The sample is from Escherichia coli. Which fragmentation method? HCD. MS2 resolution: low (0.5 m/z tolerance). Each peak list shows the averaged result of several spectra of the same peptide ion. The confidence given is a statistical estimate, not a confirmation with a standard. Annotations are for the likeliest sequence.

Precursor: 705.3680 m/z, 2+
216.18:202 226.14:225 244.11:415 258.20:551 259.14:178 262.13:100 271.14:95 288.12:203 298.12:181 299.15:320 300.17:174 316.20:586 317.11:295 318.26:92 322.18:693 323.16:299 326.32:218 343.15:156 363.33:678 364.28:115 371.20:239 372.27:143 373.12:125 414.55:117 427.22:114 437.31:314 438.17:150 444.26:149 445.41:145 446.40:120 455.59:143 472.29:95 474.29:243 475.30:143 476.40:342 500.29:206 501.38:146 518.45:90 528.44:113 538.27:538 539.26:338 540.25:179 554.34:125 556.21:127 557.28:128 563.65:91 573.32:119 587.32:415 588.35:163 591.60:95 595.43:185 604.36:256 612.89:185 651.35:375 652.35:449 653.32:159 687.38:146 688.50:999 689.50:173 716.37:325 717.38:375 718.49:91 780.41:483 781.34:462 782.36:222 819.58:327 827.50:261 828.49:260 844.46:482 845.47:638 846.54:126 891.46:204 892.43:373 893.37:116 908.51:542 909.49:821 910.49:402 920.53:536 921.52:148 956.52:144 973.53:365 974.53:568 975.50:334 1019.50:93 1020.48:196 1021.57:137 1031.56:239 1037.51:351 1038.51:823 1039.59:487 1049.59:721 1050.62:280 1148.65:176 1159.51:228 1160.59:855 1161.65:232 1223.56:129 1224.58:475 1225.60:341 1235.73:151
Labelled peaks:
- y3, 363.33
- y4, 476.40
- y5, 591.60
- y6, 688.50
- y7, 819.58
- y8, 920.53
- y9, 1049.59
- y10, 1148.65
- y11, 1235.73
- b3, 262.13
- y9-H2O, 1031.56
- b3-H2O, 244.11
- b4-H2O, 343.15
- b5-H2O, 472.29
- b6-H2O or y5-H2O, 573.32
- y3 M+1, 364.28
- y6 M+1, 689.50
- y8 M+1, 921.52
- y9 M+1, 1050.62
Leading candidate: SSSVETMPDLPL[Label:13C(6)]K
Estimated probability: 90%
Molecular formula: C54[13C]6H102N14O22S; Calculated monoisotopic mass: 1408.7215 Da; Backbone bonds with an ion: 9 of 12; Protein: Phosphoenolpyruvate synthase (ppsA, P23538); Residues: 473-485; Species: Escherichia coli